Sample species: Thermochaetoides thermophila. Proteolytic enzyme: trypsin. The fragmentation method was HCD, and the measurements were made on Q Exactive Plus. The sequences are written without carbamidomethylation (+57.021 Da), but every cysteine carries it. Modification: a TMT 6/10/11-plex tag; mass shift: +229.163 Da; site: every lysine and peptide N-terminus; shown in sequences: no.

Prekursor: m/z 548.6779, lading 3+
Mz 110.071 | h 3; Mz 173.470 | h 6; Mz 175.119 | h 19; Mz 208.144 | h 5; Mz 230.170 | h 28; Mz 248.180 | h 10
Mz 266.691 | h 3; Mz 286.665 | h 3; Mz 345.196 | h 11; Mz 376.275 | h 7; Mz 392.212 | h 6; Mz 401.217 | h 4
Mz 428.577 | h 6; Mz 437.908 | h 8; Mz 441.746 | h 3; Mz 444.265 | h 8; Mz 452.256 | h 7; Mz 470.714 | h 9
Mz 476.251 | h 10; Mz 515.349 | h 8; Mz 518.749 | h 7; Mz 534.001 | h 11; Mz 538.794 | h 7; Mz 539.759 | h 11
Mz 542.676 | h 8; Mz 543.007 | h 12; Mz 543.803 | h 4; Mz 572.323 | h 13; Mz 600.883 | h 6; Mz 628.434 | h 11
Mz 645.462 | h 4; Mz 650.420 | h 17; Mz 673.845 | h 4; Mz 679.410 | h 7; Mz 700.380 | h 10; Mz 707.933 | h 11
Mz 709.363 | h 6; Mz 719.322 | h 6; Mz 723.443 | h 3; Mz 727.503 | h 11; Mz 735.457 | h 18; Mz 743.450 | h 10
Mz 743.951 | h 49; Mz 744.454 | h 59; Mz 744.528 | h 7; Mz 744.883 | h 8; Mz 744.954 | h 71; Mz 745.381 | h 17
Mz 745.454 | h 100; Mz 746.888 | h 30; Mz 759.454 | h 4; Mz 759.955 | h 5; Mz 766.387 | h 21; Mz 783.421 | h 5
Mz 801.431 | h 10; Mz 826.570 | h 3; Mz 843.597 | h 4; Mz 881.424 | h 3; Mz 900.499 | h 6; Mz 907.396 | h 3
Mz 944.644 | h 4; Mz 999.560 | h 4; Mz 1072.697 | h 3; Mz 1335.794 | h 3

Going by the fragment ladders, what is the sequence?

For precursor m/z 548.6779 and charge 3+: neutral mass 1643.012 Da.

y ladder, starting at 19.018 for water plus a proton, read from the C-terminus:
y1 175.119: +156.101 = R
y3 645.462: +470.343 = maybe K(+229.16) + L/I; order not shown
y4 744.528: +99.066 = V
y5 843.597: +99.069 = V
y6 944.644: +101.047 = T
y7 1072.697: +128.053 = Q
From the last y ion up to MH+: 571.32 = a gap of unknown composition

b ladder, read from the N-terminal end, beginning with a proton (1.007):
b1 345.196: +344.189 = D with the terminal +229.16
b2 444.265: +99.069 = V
b3 572.323: +128.058 = Q
b4 700.380: +128.057 = Q
b5 801.431: +101.051 = T
b6 900.499: +99.068 = V
b7 999.560: +99.061 = V
Subtract the last b ion from the whole peptide (MH+, less water): 626.45 = a gap of unknown composition

Sequence with mass gaps: DVQQTVV<470.343>R.

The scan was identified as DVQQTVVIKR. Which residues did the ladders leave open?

IK[TMT6plex] accounts for the 470.343 gap (calc. 470.342).
Peptide mass: 1643.014 Da (calculated).

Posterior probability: 99%
Peak identities: 230.170: tag ion, 175.119: y1, 735.457: b9^2, 650.420: y9^2, 572.323: b3, 543.007: parent-17^3, 727.503: y4-17, 345.196: b1, 628.434: y3-17, 700.380: b4, 801.431: b5, 515.349: y2-17, 444.265: b2, 542.676: parent-18^3, 744.528: y4, 900.499: b6, 600.883: y8^2, 783.421: b5-18, 944.644: y6, 999.560: b7, 645.462: y3, 843.597: y5, 266.691: y2^2, 1072.697: y7, 826.570: y5-17